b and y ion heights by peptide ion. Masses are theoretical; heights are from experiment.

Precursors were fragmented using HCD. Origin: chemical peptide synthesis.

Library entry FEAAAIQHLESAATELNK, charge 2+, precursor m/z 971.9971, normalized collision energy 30
-----
1212.6219[999] <y11+>
261.1557[908] <y2+>
1340.6804[908] <y12+>
490.2296[818] <b5+>
348.1554[726] <b3+>
1075.5630[726] <y10+>
374.2398[636] <y3+>
962.4789[636] <y9+>
277.1183[545] <b2+>
833.4363[545] <y8+>
833.9416[545] <y16++>
419.1925[454] <b4+>
604.3301[454] <y5+>
603.3137[363] <b6+>
798.4230[363] <y15++>
868.4312[363] <b8+>
981.5153[363] <b9+>
1110.5579[363] <b10+>
503.2824[272] <y4+>
675.3672[272] <y6+>
727.3859[272] <y13++>
762.9045[272] <y14++>
1339.6641[272] <b13+>
1453.7645[272] <y13+>
1569.7544[272] <b15+>
147.1128[182] <y1+>
606.8146[182] <y11++>
731.3723[182] <b7+>
746.4043[182] <y7+>
1268.6270[182] <b12+>
1440.7118[182] <b14+>
1524.8016[182] <y14+>
1682.8384[182] <b16+>
670.8439[91] <y12++>
720.8595[91] <b14++>
1197.5898[91] <b11+>
-----

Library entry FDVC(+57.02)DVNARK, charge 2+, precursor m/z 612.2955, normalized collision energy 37
-----
862.4200[999] <y7+>
263.1026[919] <b2+>
702.3893[669] <y6+>
587.3624[579] <y5+>
961.4884[330] <y8+>
431.7136[300] <y7++>
488.2939[300] <y4+>
1076.5153[170] <y9+>
481.2478[130] <y8++>
374.2510[100] <y3+>
362.1711[90] <b3+>
538.7613[60] <y9++>
303.2139[50] <y2+>
147.1128[40] <y1+>
351.6983[20] <y6++>
637.2286[20] <b5+>
294.1848[10] <y5++>
-----

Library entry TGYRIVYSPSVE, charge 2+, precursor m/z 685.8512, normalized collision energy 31
-----
940.4887[999] <b8+>
1124.5735[669] <b10+>
431.2137[589] <y4+>
853.4567[539] <b7+>
247.1288[509] <y2+>
690.3933[400] <b6+>
148.0604[360] <y1+>
518.2457[150] <y5+>
470.7480[120] <b8++>
562.7904[100] <b10++>
1223.6418[100] <b11+>
591.3250[90] <b5+>
159.0764[70] <b2+>
478.2408[70] <b4+>
427.2320[40] <b7++>
612.3246[40] <b11++>
322.1397[30] <b3+>
334.1609[30] <y3+>
-----

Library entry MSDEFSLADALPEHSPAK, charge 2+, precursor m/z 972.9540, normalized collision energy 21
-----
765.3890[999] <y7+>
1135.5742[500] <y11+>
878.4730[375] <y8+>
949.5101[375] <y9+>
1064.5371[375] <y10+>
315.2027[250] <y3+>
806.4043[250] <y15++>
996.3979[250] <b9+>
1067.4351[250] <b10+>
1180.5190[250] <b11+>
1335.6903[250] <y13+>
402.2347[125] <y4+>
863.9178[125] <y16++>
881.3710[125] <b8+>
1248.6583[125] <y12+>
-----

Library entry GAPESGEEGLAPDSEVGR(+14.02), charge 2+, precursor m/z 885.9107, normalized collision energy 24
-----
821.8814[999] <y16++>
773.3788[430] <y7+>
844.4159[300] <y8+>
998.4425[210] <b11+>
1014.5214[160] <y10+>
927.4054[140] <b10+>
1143.5641[100] <y11+>
757.2999[70] <b8+>
1329.6281[60] <y13+>
1416.6602[50] <y14+>
628.2573[40] <b7+>
957.5000[40] <y9+>
442.1932[30] <b5+>
561.2991[30] <y5+>
814.3214[30] <b9+>
1272.6067[30] <y12+>
246.1561[20] <y2+>
345.2245[20] <y3+>
355.1612[20] <b4+>
708.8337[20] <y14++>
499.2147[10] <b6+>
857.4000[10] <y17++>
-----

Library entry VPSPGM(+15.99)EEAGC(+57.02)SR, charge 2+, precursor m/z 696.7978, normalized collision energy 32
-----
555.2211[999] <y10++>
647.2635[440] <y12++>
1109.4351[190] <y10+>
598.7372[180] <y11++>
197.1284[150] <b2+>
1196.4670[140] <y11+>
550.2402[120] <y5+>
284.1605[110] <b3+>
679.2828[110] <y6+>
808.3254[110] <y7+>
1012.3823[100] <y9+>
479.2031[70] <y4+>
955.3608[50] <y8+>
478.1840[30] <y8++>
175.1190[20] <y1+>
262.1510[20] <y2+>
1293.5198[20] <y12+>
422.1816[10] <y3+>
-----

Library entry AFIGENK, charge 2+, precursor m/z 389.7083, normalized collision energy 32
-----
447.2198[999] <y4+>
261.1557[739] <y2+>
147.1128[669] <y1+>
560.3038[589] <y5+>
219.1128[440] <b2+>
707.3723[50] <y6+>
224.1135[30] <y4++>
-----

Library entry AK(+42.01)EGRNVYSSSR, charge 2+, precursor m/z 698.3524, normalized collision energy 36
-----
698.3580[999] <b6+>
242.1499[60] <b2+>
513.2598[60] <y9++>
175.1190[40] <y1+>
812.3897[30] <y7+>
436.2150[20] <y4+>
584.3151[20] <b5+>
599.2784[20] <y5+>
797.4265[20] <b7+>
960.4897[20] <b8+>
1221.5858[20] <b11+>
1047.5217[10] <b9+>
-----

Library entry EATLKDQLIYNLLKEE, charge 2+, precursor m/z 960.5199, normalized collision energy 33
-----
405.1980[999] <y3+>
302.1347[549] <b3+>
899.4833[390] <b8+>
658.3406[340] <b6+>
886.9933[260] <b15++>
1012.5673[260] <b9+>
786.3992[240] <b7+>
506.7873[230] <b9++>
518.2820[230] <y4+>
908.4724[220] <y7+>
1377.7261[220] <y11+>
701.8824[190] <b12++>
415.2187[170] <b4+>
1402.7577[160] <b12+>
1175.6306[140] <b10+>
631.3661[130] <y5+>
1289.6736[130] <b11+>
1505.8210[130] <y12+>
745.4091[90] <y6+>
-----

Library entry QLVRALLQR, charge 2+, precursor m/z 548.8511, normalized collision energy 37
-----
175.1190[999] <y1+>
600.3828[490] <y5+>
242.1499[280] <b2+>
922.5833[280] <b8+>
794.5247[230] <b7+>
529.3456[210] <y4+>
681.4406[210] <b6+>
416.2616[200] <y3+>
303.1775[90] <y2+>
497.3195[90] <b4+>
341.2183[70] <b3+>
568.3566[60] <b5+>
484.8218[50] <y8++>
378.7456[40] <y6++>
-----

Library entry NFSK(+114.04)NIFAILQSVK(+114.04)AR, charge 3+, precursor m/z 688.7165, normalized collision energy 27
-----
802.4530[999] <y6+>
674.3944[799] <y5+>
915.5370[500] <y7+>
1036.5210[430] <b8+>
1149.6051[310] <b9+>
587.3624[250] <y4+>
518.7642[240] <b8++>
902.0154[230] <y14++>
488.2939[210] <y3+>
575.3062[200] <b9++>
458.2722[160] <y7++>
818.4155[150] <b6+>
1028.6211[140] <y8+>
262.1186[120] <b2+>
246.1561[100] <y2+>
1099.6582[90] <y9+>
965.4839[80] <b7+>
175.1190[70] <y1+>
401.7301[60] <y6++>
631.8482[60] <b10++>
858.4994[60] <y13++>
1262.6892[50] <b10+>
514.8142[40] <y8++>
623.8669[40] <y10++>
705.3315[40] <b5+>
739.3936[40] <b12++>
1246.7267[40] <y10+>
483.2456[30] <b7++>
695.8775[30] <b11++>
349.1506[20] <b3+>
409.7114[20] <b6++>
591.2885[20] <b4+>
975.5496[20] <y15++>
294.1848[10] <y4++>
550.3328[10] <y9++>
-----

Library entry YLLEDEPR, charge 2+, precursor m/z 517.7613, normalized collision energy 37
-----
272.1717[999] <y2+>
758.3679[849] <y6+>
645.2839[390] <y5+>
401.2143[330] <y3+>
277.1547[310] <b2+>
516.2413[280] <y4+>
175.1190[150] <y1+>
871.4520[140] <y7+>
-----

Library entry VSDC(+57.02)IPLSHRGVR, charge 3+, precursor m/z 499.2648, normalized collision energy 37
-----
461.2725[999] <y8++>
698.8593[809] <y12++>
597.8298[639] <y10++>
655.3433[430] <y11++>
175.1190[230] <y1+>
921.5377[220] <y8+>
517.8145[210] <y9++>
187.1077[110] <b2+>
331.2088[80] <y3+>
356.2041[70] <y6++>
624.3688[20] <y5+>
711.4009[20] <y6+>
1222.5997[20] <b11+>
412.7461[10] <y7++>
487.3099[10] <y4+>
-----

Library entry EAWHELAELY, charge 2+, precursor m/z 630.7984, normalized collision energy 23
-----
966.4316[999] <b8+>
182.0812[559] <y1+>
1079.5156[450] <b9+>
295.1652[390] <y2+>
483.7194[290] <b8++>
540.2615[220] <b9++>
837.3890[160] <b7+>
766.3519[100] <b6+>
201.0870[30] <b2+>
424.2078[30] <y3+>
495.2449[30] <y4+>
653.2678[30] <b5+>
419.1981[20] <b7++>
524.2252[20] <b4+>
1060.5098[10] <y8+>
-----